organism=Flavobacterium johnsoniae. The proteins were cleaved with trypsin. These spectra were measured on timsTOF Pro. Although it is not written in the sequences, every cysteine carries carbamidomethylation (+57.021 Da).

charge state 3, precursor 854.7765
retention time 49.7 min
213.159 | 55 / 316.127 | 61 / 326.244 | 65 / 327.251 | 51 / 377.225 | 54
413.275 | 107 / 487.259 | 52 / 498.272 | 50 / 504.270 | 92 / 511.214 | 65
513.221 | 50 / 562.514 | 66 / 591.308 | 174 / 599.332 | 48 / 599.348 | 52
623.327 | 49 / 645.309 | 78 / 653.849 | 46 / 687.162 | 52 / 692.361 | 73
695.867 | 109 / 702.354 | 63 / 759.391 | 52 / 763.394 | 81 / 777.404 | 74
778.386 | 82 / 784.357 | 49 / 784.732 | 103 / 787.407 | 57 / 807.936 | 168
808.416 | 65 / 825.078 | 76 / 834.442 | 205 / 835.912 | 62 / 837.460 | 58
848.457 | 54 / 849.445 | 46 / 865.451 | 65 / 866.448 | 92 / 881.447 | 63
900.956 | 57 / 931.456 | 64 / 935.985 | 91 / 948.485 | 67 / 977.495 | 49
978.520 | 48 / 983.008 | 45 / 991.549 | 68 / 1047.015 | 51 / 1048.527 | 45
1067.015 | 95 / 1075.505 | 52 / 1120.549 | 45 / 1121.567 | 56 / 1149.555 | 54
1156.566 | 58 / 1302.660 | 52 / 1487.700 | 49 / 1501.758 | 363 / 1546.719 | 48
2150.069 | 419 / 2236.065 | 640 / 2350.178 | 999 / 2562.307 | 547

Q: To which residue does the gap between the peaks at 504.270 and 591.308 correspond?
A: Observed difference: 87.038. Matching residue: serine (S). Residue mass: 87.032.

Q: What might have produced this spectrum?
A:
1) IVLSGQ(deam)YARPTDAQINAATSQTQK | confident, 98%

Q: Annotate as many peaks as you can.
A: y4 = 504.270; y5 = 591.308; y6 = 692.361; y7 = 763.394; y8 = 834.442; y9 = 948.485; y15 2+ = 787.407; y16 2+ = 865.451; y17 2+ = 900.956; y19 2+ = 1047.015; y20 = 2150.069; y22 = 2350.178; b2 = 213.159; b3 = 326.244; b4 = 413.275; b6 = 599.332; b12 = 1302.660; b14 = 1501.758; b15 2+ = 807.936; b18 2+ = 935.985; y4-NH3 = 487.259; y9-NH3 = 931.456; y15-H2O 2+ = 778.386; y20-NH3 2+ = 1067.015; b19-H2O 2+ = 977.495; prec = 2562.307

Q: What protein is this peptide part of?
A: Iron complex outermembrane recepter protein (SAMN05444388_101451, A0A1M5GK54), residues 692 to 715; number of other genes with the same peptide: 1.